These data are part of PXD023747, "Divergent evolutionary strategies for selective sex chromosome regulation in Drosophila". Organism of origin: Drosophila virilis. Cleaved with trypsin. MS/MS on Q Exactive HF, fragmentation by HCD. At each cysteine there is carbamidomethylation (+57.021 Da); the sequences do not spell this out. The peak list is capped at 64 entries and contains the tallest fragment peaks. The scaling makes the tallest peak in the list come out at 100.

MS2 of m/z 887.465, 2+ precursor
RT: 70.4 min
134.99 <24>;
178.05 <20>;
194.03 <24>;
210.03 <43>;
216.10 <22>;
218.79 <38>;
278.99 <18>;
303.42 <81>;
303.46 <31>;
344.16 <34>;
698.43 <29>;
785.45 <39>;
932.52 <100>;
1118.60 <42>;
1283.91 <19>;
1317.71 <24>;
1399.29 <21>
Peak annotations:
b2	216.10
b3	344.16
y7	785.45
y8	932.52
y9	1118.60
Peptide: TNQLAQWFSPELLAR (0.90)
Formula: C81H124N22O23; Matched intensity: 39%; Bonds covered: 5 of 14; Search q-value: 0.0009; Measured neutral mass: 1772.915 Da